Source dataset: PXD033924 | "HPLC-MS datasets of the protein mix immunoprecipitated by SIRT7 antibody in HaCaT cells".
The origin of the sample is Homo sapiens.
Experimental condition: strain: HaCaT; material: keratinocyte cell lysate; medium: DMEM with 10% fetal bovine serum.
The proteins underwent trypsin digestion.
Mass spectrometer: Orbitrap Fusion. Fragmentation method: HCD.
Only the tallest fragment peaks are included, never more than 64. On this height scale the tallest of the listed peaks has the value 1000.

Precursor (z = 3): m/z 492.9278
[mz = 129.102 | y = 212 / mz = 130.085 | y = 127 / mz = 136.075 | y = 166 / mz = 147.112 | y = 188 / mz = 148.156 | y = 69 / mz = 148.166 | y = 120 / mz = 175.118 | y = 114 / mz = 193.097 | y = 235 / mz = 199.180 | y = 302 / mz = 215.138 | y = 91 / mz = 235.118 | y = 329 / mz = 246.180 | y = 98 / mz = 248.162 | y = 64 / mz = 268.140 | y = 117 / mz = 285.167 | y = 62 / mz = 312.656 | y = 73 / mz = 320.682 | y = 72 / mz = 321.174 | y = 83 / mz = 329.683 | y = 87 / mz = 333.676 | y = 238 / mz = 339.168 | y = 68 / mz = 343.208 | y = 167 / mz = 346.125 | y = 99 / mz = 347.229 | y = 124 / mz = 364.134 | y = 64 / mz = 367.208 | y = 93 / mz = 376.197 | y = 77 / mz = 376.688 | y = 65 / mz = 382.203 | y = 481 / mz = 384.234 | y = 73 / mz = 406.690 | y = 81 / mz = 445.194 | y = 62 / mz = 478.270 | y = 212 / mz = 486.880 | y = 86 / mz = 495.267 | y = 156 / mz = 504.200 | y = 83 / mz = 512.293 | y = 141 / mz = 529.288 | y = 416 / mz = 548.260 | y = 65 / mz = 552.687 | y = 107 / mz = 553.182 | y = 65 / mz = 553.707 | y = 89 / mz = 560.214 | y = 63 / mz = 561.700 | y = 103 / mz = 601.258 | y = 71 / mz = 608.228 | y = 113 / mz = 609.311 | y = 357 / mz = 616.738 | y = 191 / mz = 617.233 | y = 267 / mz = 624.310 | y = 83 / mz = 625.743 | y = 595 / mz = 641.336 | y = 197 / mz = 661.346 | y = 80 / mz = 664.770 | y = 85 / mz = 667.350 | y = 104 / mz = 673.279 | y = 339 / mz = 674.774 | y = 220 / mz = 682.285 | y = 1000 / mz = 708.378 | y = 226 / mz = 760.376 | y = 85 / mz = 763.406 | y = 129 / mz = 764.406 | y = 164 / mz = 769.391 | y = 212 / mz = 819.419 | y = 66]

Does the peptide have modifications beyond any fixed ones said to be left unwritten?
Modifications to report: none.

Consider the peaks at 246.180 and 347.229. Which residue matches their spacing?
A gap of 101.049 fits threonine (T), residue mass 101.048.

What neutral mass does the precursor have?
1475.762 Da = 3 × (m/z − 1.00728).

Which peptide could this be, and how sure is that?
QRVQEQVMMTVK
Posterior probability: 0.99
Close rivals: -

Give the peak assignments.
147.112: y1
246.180: y2
347.229: y3
478.270: y4
609.311: y5
708.378: y6
285.167: b2
384.234: b3
512.293: b4
641.336: b5
321.174: b5^2
769.391: b6
129.102: y1-H2O
130.085: y1-NH3
819.419: y7-NH3
268.140: b2-NH3
367.208: b3-NH3
495.267: b4-NH3
624.310: b5-NH3
312.656: b5-NH3^2
376.197: b6-H2O^2
376.688: b6-NH3^2
346.125: internal MMT-H2O
364.134: internal MMT